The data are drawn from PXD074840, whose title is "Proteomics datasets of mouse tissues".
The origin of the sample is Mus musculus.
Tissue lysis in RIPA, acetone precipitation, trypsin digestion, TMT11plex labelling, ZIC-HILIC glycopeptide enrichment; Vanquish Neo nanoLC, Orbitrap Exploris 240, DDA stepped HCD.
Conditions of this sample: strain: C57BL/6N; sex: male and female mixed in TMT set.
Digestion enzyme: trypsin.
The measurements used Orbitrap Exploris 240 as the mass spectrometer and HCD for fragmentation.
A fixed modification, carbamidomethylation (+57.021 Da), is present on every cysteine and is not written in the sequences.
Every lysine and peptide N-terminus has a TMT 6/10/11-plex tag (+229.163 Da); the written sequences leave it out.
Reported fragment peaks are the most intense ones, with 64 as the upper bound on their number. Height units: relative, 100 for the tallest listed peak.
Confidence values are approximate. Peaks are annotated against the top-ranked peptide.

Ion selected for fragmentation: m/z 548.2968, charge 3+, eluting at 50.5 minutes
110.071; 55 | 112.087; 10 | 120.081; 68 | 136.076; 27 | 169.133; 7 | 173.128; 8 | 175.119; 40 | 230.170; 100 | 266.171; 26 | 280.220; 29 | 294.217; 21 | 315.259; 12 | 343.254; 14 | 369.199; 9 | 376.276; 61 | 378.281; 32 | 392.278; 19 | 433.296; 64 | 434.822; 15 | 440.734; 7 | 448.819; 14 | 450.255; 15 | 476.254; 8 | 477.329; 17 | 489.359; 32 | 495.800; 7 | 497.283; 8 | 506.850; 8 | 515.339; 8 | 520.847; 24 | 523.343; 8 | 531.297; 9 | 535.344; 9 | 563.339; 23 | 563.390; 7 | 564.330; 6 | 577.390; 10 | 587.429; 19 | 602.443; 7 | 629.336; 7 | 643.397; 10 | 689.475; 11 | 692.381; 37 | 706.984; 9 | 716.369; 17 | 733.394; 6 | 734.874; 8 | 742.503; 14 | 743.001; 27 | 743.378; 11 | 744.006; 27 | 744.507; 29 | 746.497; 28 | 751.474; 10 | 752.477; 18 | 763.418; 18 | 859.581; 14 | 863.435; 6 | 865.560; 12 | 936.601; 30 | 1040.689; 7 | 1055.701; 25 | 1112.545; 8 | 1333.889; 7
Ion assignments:
ion	m/z
y1	175.119
y4^2+	266.171
y6	733.394
y7^2+	440.734
y8^2+	476.254
b2	450.255
b3	563.339
b4	692.381
b5	763.418
b8	1112.545
y5-17	629.336
y6-17	716.369
y7-17	863.435
a3	535.344
imm(R-17)	112.087
imm(F)	120.081
imm(Y)	136.076
cleaved tag	230.170
Likeliest peptide: YGIEAFSDSLRR
How sure: 99%
PTMs: only the fixed ones; Formula: C70[13C]4H116N19[15N]O22; Theoretical neutral mass: 1641.8678 Da; Intensity explained: 34%; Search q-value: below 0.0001; Source protein: Cis-retinol/3alpha hydroxysterol short-chain dehydrogenase-like protein (Rdh16f2, Q8K3M1); Location: 182-193; Organism: Mus musculus; Precursor neutral mass: 1641.869 Da; Order not fixed by the main ion series: Y1-G2, S7-D8, S9-R11